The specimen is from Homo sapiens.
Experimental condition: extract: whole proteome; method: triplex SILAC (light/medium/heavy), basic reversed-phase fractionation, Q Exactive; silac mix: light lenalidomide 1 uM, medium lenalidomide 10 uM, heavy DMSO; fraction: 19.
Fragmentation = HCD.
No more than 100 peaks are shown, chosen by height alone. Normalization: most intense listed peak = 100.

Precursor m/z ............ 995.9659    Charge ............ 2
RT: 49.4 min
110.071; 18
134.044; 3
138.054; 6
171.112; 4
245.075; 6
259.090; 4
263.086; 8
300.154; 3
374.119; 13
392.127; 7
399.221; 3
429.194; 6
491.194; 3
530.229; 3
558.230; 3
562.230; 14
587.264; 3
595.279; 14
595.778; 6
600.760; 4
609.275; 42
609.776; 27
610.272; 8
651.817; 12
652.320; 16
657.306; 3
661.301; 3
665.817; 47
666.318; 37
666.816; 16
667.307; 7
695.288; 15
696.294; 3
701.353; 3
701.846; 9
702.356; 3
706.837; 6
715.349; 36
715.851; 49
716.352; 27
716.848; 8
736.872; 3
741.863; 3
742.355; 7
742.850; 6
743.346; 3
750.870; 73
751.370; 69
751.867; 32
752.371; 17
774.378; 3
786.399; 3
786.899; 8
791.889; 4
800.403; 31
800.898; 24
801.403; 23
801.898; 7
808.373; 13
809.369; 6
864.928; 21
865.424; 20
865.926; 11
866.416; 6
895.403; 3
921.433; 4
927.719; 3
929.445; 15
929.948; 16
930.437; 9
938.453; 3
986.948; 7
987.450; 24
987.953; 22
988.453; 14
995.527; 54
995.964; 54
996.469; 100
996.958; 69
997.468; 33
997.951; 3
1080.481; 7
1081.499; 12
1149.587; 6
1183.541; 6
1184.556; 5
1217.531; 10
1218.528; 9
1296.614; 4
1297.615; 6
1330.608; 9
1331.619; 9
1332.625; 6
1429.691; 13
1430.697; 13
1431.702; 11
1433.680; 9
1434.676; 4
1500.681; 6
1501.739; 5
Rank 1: C[+57.0215]GSGPVHISGQHLVAVEED
How sure: confident, 99%
Also possible: n/a
Modifications: carbamidomethylation on C1; Theoretical neutral mass: 1989.9214 Da; Precursor mass error: -2.1 ppm; Cleavages seen: 12 of 18; Protein: Nucleophosmin (NPM1, P06748); Location: 104-122
Peaks accounted for: y1+ = 134.044, y2+ = 263.086, y3+ = 392.127, y4+ = 491.194, y5+ = 562.230, y6+ = 661.301, y7+ = 774.378, y11+ = 1183.541, y13+ = 1433.680, b6+ = 558.230, b7+ = 695.288, b8+ = 808.373, b9+ = 895.403, b11+ = 1080.481, b12+ = 1217.531, b12++ = 609.275, b13+ = 1330.608, b13++ = 665.817, b14+ = 1429.691, b14++ = 715.349, b15++ = 750.870, b16++ = 800.403, b17++ = 864.928, b18++ = 929.445, y2-H2O+ = 245.075, y3-H2O+ = 374.119, b12-NH3++ = 600.760, b13-NH3++ = 657.306, b14-NH3++ = 706.837, b15-H2O++ = 741.863, b15-NH3++ = 742.355, b16-NH3++ = 791.889, prec-H2O++ = 986.948, prec-NH3++ = 987.450, prec++ = 995.964, internal VA = 171.112, internal EE = 259.090, internal AVE = 300.154, internal VAVE = 399.221, internal AVEE = 429.194, immonium H = 110.071, b12++ M+1 = 609.776, b12++ M+2 = 610.272, b13++ M+1 = 666.318, b13++ M+2 = 666.816, b7+ M+1 = 696.294, b14++ M+1 = 715.851, b14++ M+2 = 716.352, b14++ M+3 = 716.848, b15-NH3++ M+1 = 742.850, b15-NH3++ M+2 = 743.346, b15++ M+1 = 751.370, b15++ M+2 = 751.867, b15++ M+3 = 752.371, b16++ M+1 = 800.898, b16++ M+2 = 801.403, b16++ M+3 = 801.898, b8+ M+1 = 809.369, b17++ M+1 = 865.424, b17++ M+2 = 865.926, b18++ M+1 = 929.948, prec-NH3++ M+1 = 987.953, prec-NH3++ M+2 = 988.453, prec++ M+1 = 996.469, b12+ M+1 = 1218.528, b13+ M+1 = 1331.619, b13+ M+2 = 1332.625, b14+ M+1 = 1430.697, b14+ M+2 = 1431.702, y13+ M+1 = 1434.676